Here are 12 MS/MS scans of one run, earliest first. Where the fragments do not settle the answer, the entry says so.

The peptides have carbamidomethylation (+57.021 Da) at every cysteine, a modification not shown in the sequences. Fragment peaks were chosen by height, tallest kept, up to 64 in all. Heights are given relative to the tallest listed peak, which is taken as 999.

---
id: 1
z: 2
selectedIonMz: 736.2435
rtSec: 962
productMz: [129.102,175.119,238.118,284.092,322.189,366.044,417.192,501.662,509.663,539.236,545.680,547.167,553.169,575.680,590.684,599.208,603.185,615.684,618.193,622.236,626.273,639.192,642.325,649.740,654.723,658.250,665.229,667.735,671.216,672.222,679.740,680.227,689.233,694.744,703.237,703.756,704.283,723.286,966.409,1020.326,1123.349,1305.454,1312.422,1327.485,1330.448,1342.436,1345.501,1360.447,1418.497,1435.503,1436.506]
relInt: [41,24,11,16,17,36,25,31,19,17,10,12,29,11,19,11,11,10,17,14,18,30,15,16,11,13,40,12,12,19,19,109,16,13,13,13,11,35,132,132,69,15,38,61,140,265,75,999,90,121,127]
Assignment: no reliable match

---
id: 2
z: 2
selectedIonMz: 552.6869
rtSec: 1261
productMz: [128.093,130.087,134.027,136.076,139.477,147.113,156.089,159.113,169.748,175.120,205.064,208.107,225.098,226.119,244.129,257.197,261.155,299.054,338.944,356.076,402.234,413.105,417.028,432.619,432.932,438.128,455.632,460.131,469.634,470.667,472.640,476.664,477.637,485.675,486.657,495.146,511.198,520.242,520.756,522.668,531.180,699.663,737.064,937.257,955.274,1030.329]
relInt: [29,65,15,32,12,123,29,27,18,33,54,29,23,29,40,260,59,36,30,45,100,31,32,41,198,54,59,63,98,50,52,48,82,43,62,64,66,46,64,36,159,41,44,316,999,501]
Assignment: unidentified

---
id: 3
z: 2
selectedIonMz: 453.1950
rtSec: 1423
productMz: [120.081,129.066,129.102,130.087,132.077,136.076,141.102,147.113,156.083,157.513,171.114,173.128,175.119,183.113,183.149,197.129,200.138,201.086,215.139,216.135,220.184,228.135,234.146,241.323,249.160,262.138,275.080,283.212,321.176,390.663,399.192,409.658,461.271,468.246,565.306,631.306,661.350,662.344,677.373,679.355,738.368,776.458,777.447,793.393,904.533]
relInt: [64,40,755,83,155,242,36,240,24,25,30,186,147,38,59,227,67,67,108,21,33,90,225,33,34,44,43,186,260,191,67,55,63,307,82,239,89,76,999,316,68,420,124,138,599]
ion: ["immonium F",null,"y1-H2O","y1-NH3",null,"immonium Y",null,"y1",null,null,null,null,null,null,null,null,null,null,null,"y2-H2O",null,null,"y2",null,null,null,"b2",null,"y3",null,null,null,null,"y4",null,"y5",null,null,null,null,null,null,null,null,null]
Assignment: NCYFSSK, probability 90%
Bonds covered: 5 of 6 | Stretches of unproven order: N1-C2

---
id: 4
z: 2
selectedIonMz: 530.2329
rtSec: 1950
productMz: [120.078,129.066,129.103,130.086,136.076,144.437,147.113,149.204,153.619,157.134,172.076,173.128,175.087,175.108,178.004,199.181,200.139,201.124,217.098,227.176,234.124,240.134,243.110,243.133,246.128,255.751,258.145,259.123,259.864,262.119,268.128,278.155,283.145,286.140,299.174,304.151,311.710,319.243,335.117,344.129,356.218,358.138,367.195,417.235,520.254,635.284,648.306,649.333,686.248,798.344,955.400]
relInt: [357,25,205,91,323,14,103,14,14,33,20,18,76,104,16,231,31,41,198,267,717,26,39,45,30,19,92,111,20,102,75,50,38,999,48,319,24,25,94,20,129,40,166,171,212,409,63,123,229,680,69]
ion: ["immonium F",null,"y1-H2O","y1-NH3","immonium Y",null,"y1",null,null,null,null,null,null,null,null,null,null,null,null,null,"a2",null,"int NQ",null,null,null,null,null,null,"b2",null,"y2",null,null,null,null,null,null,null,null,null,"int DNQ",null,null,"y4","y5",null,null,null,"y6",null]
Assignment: NFYDNQMK, probability 85%; something unlisted, probability 15%
Bonds covered: 5 of 7 | Stretches of unproven order: N1-F2, N5-Q6

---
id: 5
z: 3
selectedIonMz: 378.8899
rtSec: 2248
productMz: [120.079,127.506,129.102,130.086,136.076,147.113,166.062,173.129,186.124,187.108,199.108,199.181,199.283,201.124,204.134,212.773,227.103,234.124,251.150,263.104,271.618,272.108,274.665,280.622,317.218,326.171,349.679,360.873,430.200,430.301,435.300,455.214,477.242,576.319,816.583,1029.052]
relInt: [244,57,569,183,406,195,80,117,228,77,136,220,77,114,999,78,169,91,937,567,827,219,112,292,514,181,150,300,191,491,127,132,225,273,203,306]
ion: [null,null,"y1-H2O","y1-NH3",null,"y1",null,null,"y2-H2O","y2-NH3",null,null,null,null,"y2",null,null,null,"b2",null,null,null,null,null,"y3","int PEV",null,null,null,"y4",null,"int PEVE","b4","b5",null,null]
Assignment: IHPEVELIGK, probability 98%
Bonds covered: 7 of 9 | Stretches of unproven order: I1-H2, P3-E4

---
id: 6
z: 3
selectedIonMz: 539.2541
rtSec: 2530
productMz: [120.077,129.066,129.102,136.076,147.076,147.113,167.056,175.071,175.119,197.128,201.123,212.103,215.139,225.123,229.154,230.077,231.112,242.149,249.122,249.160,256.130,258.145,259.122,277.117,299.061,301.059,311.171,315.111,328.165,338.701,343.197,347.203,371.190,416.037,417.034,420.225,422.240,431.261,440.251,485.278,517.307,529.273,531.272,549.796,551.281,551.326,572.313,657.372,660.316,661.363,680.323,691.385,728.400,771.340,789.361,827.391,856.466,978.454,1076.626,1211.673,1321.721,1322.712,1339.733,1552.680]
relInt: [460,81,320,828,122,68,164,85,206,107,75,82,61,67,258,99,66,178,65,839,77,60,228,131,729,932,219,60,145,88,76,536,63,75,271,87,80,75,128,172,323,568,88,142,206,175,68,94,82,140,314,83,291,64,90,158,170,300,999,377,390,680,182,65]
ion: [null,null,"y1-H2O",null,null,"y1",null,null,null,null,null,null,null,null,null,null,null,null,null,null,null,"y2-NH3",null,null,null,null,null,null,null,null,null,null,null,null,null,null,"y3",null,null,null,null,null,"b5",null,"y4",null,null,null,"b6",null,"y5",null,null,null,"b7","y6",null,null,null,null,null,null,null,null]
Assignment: SKLSDEEFEEFQK, probability 90%
Bonds covered: 7 of 12 | Stretches of unproven order: S1-D5, F11-Q12
Probably co-isolated: YLQLELQAKPQER [z=3] - 175.12 (y1), 529.27 (y4), 728.40 (y6), 856.47 (y7), 1211.67 (y10), 1339.73 (y11)

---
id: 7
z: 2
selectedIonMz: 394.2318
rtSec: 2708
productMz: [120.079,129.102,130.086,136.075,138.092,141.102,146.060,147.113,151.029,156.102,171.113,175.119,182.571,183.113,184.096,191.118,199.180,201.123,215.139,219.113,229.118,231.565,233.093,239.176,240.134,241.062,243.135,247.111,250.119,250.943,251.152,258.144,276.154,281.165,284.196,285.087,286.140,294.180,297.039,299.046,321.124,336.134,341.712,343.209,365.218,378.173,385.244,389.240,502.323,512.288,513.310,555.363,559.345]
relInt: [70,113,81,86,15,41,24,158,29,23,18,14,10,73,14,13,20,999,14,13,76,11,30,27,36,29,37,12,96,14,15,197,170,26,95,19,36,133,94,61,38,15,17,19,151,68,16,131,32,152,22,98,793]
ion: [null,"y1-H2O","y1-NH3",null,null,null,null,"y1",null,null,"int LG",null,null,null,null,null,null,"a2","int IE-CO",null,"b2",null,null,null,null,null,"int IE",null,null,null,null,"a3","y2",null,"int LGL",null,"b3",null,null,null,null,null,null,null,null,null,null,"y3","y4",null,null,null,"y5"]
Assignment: DLGLIEK, probability 80%; something unlisted, probability 20%

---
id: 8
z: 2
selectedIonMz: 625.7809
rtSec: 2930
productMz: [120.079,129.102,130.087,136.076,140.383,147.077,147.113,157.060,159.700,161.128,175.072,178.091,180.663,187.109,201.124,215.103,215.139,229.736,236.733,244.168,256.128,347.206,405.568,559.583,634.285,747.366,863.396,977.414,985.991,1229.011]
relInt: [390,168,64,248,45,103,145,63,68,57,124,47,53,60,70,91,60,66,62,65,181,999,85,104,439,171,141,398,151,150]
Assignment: none found

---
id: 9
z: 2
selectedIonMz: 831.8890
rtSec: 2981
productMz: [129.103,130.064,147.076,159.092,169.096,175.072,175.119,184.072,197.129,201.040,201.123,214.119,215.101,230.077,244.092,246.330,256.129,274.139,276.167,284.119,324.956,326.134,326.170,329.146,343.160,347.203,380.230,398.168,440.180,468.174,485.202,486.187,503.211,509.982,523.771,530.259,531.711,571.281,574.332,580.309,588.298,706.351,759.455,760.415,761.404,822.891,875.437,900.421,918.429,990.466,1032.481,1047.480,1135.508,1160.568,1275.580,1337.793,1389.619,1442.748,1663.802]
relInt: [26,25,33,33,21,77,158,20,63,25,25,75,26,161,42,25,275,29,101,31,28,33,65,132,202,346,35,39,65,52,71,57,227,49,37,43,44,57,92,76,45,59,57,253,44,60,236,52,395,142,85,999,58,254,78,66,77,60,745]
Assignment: unidentified

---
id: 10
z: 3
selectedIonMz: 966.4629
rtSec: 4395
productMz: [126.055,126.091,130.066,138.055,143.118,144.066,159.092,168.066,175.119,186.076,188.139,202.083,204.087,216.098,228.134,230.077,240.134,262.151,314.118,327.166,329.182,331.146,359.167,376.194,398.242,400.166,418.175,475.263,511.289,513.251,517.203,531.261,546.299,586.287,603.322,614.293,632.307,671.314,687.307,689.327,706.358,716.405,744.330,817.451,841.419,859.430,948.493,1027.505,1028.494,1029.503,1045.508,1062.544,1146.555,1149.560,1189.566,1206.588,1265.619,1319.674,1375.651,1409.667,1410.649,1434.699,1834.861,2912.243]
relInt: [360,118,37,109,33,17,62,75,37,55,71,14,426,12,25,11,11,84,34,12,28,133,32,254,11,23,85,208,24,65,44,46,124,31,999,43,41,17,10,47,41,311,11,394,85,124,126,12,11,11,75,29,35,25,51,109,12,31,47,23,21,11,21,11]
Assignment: not identified

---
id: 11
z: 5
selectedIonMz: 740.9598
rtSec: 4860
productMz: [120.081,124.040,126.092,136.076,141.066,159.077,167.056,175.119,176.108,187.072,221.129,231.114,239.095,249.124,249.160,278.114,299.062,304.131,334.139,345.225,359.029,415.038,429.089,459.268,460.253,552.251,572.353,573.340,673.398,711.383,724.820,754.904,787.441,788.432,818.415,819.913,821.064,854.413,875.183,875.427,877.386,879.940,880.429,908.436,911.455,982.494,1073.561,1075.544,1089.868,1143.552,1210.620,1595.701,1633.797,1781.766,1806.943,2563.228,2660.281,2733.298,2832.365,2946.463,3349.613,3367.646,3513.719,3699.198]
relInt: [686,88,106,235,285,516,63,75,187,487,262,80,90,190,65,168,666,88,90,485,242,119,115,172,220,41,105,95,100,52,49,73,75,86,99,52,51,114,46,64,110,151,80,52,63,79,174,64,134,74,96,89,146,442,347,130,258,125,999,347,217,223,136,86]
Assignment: unidentified

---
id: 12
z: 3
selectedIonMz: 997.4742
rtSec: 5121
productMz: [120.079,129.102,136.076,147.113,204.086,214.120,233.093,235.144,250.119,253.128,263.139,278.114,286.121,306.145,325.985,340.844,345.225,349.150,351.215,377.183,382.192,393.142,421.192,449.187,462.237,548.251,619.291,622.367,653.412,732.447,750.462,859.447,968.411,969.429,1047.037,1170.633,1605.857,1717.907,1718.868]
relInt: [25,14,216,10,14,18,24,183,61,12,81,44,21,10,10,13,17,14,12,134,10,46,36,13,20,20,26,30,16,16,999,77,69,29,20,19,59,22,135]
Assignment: no reliable match

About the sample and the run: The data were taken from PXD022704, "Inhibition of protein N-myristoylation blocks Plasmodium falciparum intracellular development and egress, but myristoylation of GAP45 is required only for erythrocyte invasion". The sample under study is from Plasmodium falciparum 3D7. Sample conditions: strain: 3D7; material: schizont-stage parasites (saponin-lysed infected erythrocytes); treatment: vehicle (DMSO); time: 11 hours labelling, 34 to 45 hours post-invasion; medium: RPMI 1640 with Albumax II; extract: YnMyr-labelled proteins, neutravidin enriched. The proteins underwent trypsin digestion. The spectra were recorded on Q Exactive.